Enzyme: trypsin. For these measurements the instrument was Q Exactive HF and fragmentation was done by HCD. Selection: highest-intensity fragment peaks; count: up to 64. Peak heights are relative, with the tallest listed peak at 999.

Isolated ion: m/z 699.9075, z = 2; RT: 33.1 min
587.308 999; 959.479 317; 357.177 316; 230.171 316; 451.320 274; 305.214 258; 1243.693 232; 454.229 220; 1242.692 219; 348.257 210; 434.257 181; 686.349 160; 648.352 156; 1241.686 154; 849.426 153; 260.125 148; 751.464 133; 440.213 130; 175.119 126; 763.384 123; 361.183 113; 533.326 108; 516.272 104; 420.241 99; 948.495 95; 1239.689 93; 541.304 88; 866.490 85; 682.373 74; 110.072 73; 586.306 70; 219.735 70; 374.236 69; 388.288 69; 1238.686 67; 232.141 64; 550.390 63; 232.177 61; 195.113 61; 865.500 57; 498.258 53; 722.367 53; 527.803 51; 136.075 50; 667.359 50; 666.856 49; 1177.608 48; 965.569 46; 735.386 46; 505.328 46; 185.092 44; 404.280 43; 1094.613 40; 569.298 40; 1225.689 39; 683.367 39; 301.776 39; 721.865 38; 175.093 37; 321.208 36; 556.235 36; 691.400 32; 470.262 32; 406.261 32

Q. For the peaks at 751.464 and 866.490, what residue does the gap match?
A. Delta = 115.026; match: aspartate (D) (residue mass 115.027).

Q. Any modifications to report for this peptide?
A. Yes. Modification list: a TMTpro tag on the N-terminus and a TMTpro tag on K7.

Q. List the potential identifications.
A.
1. (tmtpro)-EVDSNVK(tmtpro), near certain

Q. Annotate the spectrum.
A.
intact tag	305.214
a1	406.261
b1	434.257
y1	451.320
a2	505.328
b2	533.326
y2	550.390
b3	648.352
p-NH3++	691.400
b4	735.386
y4	751.464
b5	849.426
y5	866.490
b6	948.495